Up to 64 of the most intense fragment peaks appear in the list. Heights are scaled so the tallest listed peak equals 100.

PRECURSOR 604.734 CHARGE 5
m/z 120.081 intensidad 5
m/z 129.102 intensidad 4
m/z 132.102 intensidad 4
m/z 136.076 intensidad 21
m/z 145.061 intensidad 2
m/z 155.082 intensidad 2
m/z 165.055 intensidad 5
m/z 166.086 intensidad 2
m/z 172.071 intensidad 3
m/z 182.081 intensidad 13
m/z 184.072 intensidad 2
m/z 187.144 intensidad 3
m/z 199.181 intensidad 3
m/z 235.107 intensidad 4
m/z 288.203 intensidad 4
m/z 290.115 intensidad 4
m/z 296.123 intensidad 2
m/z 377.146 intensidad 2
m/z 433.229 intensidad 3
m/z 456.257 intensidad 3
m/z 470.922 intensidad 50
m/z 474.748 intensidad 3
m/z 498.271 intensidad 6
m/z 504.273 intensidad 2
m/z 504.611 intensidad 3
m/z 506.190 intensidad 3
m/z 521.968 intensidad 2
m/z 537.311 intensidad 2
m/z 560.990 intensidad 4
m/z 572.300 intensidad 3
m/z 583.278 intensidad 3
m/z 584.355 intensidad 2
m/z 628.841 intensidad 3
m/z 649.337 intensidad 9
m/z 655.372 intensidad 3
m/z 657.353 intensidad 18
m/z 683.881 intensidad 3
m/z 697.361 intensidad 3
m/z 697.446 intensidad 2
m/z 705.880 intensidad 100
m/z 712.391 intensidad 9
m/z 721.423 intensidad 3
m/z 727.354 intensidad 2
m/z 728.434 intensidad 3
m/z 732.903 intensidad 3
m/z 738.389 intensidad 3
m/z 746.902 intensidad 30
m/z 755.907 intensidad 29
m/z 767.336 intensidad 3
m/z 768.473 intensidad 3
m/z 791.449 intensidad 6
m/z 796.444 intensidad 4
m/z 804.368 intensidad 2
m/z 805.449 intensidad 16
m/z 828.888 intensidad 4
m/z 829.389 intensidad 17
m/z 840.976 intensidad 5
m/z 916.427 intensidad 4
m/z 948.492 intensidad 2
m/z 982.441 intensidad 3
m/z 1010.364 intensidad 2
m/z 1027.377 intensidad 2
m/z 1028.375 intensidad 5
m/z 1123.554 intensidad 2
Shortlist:
#1 KRGEIIAKQGGGGGGGSVPGIERMGPGIDRL [0.90]
Theoretical neutral mass: 3018.6145 Da
Backbone bonds with an ion: 12 of 30
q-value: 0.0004
Source protein: Heterogeneous nuclear ribonucleoprotein M (HNRNPM, P52272)
Location: 381-411
Taxon: Homo sapiens
Precursor neutral mass: 3018.634 Da
Assignments:
m/z 120.081 intensidad 5 = ?
m/z 129.102 intensidad 4 = ?
m/z 132.102 intensidad 4 = y1
m/z 136.076 intensidad 21 = ?
m/z 145.061 intensidad 2 = int(GS)
m/z 155.082 intensidad 2 = int(PG)
m/z 165.055 intensidad 5 = ?
m/z 166.086 intensidad 2 = ?
m/z 172.071 intensidad 3 = int(GGG)
m/z 182.081 intensidad 13 = ?
m/z 184.072 intensidad 2 = ?
m/z 187.144 intensidad 3 = ?
m/z 199.181 intensidad 3 = ?
m/z 235.107 intensidad 4 = ?
m/z 288.203 intensidad 4 = y2
m/z 290.115 intensidad 4 = ?
m/z 296.123 intensidad 2 = ?
m/z 377.146 intensidad 2 = ?
m/z 433.229 intensidad 3 = ?
m/z 456.257 intensidad 3 = b15(3+)
m/z 470.922 intensidad 50 = y13(3+)
m/z 474.748 intensidad 3 = ?
m/z 498.271 intensidad 6 = ?
m/z 504.273 intensidad 2 = b17(3+)
m/z 504.611 intensidad 3 = b17(3+)+i
m/z 506.190 intensidad 3 = ?
m/z 521.968 intensidad 2 = ?
m/z 537.311 intensidad 2 = ?
m/z 560.990 intensidad 4 = ?
m/z 572.300 intensidad 3 = y10(2+)
m/z 583.278 intensidad 3 = ?
m/z 584.355 intensidad 2 = b5
m/z 628.841 intensidad 3 = y11(2+)
m/z 649.337 intensidad 9 = ?
m/z 655.372 intensidad 3 = b14(2+)
m/z 657.353 intensidad 18 = y12(2+)
m/z 683.881 intensidad 3 = b15(2+)
m/z 697.361 intensidad 3 = y13-NH3(2+)
m/z 697.446 intensidad 2 = ?
m/z 705.880 intensidad 100 = y13(2+)
m/z 712.391 intensidad 9 = b16(2+)
m/z 721.423 intensidad 3 = ?
m/z 727.354 intensidad 2 = ?
m/z 728.434 intensidad 3 = ?
m/z 732.903 intensidad 3 = ?
m/z 738.389 intensidad 3 = ?
m/z 746.902 intensidad 30 = b17-H2O(2+)
m/z 755.907 intensidad 29 = b17(2+)
m/z 767.336 intensidad 3 = ?
m/z 768.473 intensidad 3 = b7
m/z 791.449 intensidad 6 = ?
m/z 796.444 intensidad 4 = b18-H2O(2+)
m/z 804.368 intensidad 2 = ?
m/z 805.449 intensidad 16 = b18(2+)
m/z 828.888 intensidad 4 = ?
m/z 829.389 intensidad 17 = ?
m/z 840.976 intensidad 5 = ?
m/z 916.427 intensidad 4 = ?
m/z 948.492 intensidad 2 = ?
m/z 982.441 intensidad 3 = ?
m/z 1010.364 intensidad 2 = ?
m/z 1027.377 intensidad 2 = ?
m/z 1028.375 intensidad 5 = ?
m/z 1123.554 intensidad 2 = ?

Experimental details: The sample analysed here came from Homo sapiens. Conditions of this sample: strain: HEK 293T; extract: chymotrypsin digest. Protease for the digest: chymotrypsin. How were the spectra acquired? On Q Exactive, using HCD.